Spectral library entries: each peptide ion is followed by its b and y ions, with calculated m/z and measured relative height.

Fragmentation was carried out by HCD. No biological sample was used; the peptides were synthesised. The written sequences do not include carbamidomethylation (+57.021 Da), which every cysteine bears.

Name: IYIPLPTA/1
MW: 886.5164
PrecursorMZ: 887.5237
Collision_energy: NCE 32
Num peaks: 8
191.103 4 y(2)
277.155 31 b(2)
288.155 100 y(3)
390.239 5 b(3)
401.239 4 y(4)
487.292 11 b(4)
498.292 19 y(5)
611.376 2 y(6)

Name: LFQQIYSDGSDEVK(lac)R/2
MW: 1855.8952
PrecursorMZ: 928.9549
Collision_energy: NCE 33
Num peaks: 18
175.119 23 y(1)
261.160 13 b(2)
375.235 4 y(2)
389.218 14 b(3)
474.303 6 y(3)
517.277 16 b(4)
603.346 16 y(4)
630.361 4 b(5)
718.373 3 y(5)
805.405 3 y(6)
841.899 3 b(14) 2+
862.427 36 y(7)
977.453 19 y(8)
1064.485 49 y(9)
1227.549 100 y(10)
1340.633 34 y(11)
1468.691 19 y(12)
1596.750 3 y(13)

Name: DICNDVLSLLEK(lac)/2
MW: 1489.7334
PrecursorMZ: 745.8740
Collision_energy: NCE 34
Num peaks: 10
219.134 3 y(1)
229.118 44 b(2)
348.177 52 y(2)
461.261 52 y(3)
574.345 30 y(4)
661.377 100 y(5)
774.461 95 y(6)
873.529 46 y(7)
988.556 45 y(8)
1102.599 53 y(9)

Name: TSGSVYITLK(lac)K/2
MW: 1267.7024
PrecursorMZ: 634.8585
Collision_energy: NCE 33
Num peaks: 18
147.113 10 y(1)
189.087 36 b(2)
246.108 8 b(3)
333.140 15 b(4)
347.229 61 y(2)
419.258 1 y(6) 2+
432.209 5 b(5)
460.313 27 y(3)
561.361 65 y(4)
595.272 2 b(6)
674.445 49 y(5)
708.356 2 b(7)
809.404 1 b(8)
837.508 100 y(6)
936.576 24 y(7)
1023.608 13 y(8)
1080.630 41 y(9)
1167.662 9 y(10)

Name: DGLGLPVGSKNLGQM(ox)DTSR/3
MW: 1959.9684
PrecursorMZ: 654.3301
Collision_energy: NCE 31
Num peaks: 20
173.056 2 b(2)
175.119 3 y(1)
262.151 1 y(2)
286.140 15 b(3)
343.161 30 b(4)
363.199 8 y(3)
456.245 8 b(5)
478.226 3 y(4)
625.261 3 y(5)
626.801 2 y(11) 2+
655.312 19 y(12) 2+
704.846 9 y(13) 2+
753.372 100 y(14) 2+
809.914 3 y(15) 2+
810.341 10 y(7)
838.425 12 y(16) 2+
923.425 5 y(8)
1037.468 9 y(9)
1165.563 2 y(10)
1309.616 4 y(12)

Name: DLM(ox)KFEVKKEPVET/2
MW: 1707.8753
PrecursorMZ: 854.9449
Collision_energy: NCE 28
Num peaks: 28
229.118 14 b(2)
249.108 8 y(2)
348.177 3 y(3)
376.154 21 b(3)
445.229 62 y(4)
504.249 7 b(4)
568.313 2 b(9) 2+
574.272 10 y(5)
603.324 1 y(10) 2+
632.834 11 b(10) 2+
651.317 15 b(5)
667.372 14 y(11) 2+
681.360 11 b(11) 2+
702.367 21 y(6)
730.895 60 b(12) 2+
740.889 27 y(12) 2+
780.360 17 b(6)
795.416 100 b(13) 2+
797.431 25 y(13) 2+
830.462 26 y(7)
879.428 15 b(7)
929.530 17 y(8)
1007.523 8 b(8)
1058.573 19 y(9)
1135.618 9 b(9)
1205.641 25 y(10)
1264.661 20 b(10)
1333.736 7 y(11)

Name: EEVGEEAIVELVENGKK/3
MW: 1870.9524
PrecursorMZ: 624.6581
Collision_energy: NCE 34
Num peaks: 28
147.113 12 y(1)
259.092 36 b(2)
275.208 3 y(2)
332.229 7 y(3)
358.161 3 b(3)
394.237 3 y(7) 2+
415.182 6 b(4)
446.272 19 y(4)
458.759 2 y(8) 2+
508.293 6 y(9) 2+
544.225 1 b(5)
564.835 4 y(10) 2+
575.315 28 y(5)
600.353 7 y(11) 2+
664.875 11 y(12) 2+
673.268 2 b(6)
674.383 40 y(6)
729.396 2 y(13) 2+
744.305 7 b(7)
757.907 24 y(14) 2+
787.467 40 y(7)
807.441 6 y(15) 2+
857.389 4 b(8)
916.510 76 y(8)
1015.578 100 y(9)
1128.662 29 y(10)
1199.699 16 y(11)
1328.742 5 y(12)

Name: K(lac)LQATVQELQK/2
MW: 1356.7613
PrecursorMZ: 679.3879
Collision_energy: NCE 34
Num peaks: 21
147.113 17 y(1)
275.171 19 y(2)
314.207 73 b(2)
372.716 1 y(6) 2+
388.255 31 y(3)
442.266 60 b(3)
513.303 11 b(4)
517.298 33 y(4)
522.788 1 y(9) 2+
606.335 1 b(10) 2+
614.351 6 b(5)
645.357 40 y(5)
713.419 3 b(6)
744.425 33 y(6)
841.478 1 b(7)
845.473 63 y(7)
916.510 98 y(8)
970.520 4 b(8)
1044.568 100 y(9)
1083.604 1 b(9)
1157.652 30 y(10)

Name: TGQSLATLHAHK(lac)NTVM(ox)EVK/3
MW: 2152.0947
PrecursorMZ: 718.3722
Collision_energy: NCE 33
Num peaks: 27
147.113 52 y(1)
159.076 57 b(2)
246.181 31 y(2)
287.135 54 b(3)
311.167 7 y(5) 2+
374.167 22 b(4)
375.224 10 y(3)
522.259 24 y(4)
587.300 13 y(9) 2+
622.819 5 y(10) 2+
659.349 20 b(12) 2+
691.348 39 y(11) 2+
722.375 12 y(6)
747.890 15 y(12) 2+
772.420 11 b(8)
798.414 54 y(13) 2+
833.933 100 y(14) 2+
836.418 16 y(7)
889.946 6 b(16) 2+
890.475 47 y(15) 2+
933.991 91 y(16) 2+
1026.531 9 y(18) 2+
1036.534 22 y(8)
1173.593 27 y(9)
1244.630 26 y(10)
1317.691 10 b(12)
1381.689 14 y(11)

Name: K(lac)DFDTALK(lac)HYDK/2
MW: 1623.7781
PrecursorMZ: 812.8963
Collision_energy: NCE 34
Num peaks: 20
147.113 22 y(1)
262.140 23 y(2)
316.150 100 b(2)
425.203 38 y(3)
463.219 40 b(3)
562.262 84 y(4)
578.246 18 b(4)
655.325 5 y(10) 2+
679.293 5 b(5)
712.838 4 y(11) 2+
750.330 10 b(6)
762.378 51 y(5)
863.415 7 b(7)
875.462 29 y(6)
946.499 31 y(7)
1047.547 45 y(8)
1063.531 4 b(8)
1162.574 41 y(9)
1309.642 36 y(10)
1424.669 27 y(11)

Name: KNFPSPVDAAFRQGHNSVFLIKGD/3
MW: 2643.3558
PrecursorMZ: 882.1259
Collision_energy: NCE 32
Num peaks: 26
243.145 18 b(2)
319.161 100 y(3)
390.214 38 b(3)
432.245 20 y(4)
545.329 7 y(5)
574.298 7 b(5)
692.398 8 y(6)
758.389 2 b(14) 2+
770.420 2 b(7)
826.918 7 b(15) 2+
880.466 5 y(16) 2+
883.940 3 b(16) 2+
885.446 12 b(8)
927.456 5 b(17) 2+
976.990 15 b(18) 2+
987.513 3 y(18) 2+
1027.521 5 b(10)
1036.040 10 y(19) 2+
1050.524 20 b(19) 2+
1079.556 8 y(20) 2+
1107.066 28 b(20) 2+
1128.082 30 y(21) 2+
1129.600 5 y(10)
1163.608 15 b(21) 2+
1201.616 7 y(22) 2+
1258.638 5 y(23) 2+

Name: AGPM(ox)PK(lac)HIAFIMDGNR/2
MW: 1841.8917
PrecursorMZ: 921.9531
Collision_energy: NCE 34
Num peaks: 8
129.066 5 b(2)
175.119 81 y(1)
226.119 21 b(3)
470.207 78 b(5)
809.397 6 y(13) 2+
852.403 11 y(7)
923.440 100 y(8)
1554.744 9 b(14)

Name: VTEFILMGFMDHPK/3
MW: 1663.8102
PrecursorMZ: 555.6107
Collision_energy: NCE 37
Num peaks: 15
147.113 11 y(1)
201.123 28 b(2)
244.166 55 y(2)
330.166 13 b(3)
381.224 41 y(3)
477.234 16 b(4)
496.251 19 y(4)
590.318 8 b(5)
627.292 42 y(5)
774.360 20 y(6)
831.382 100 y(7)
962.422 67 y(8)
1075.506 48 y(9)
1188.590 5 y(10)
1335.659 5 y(11)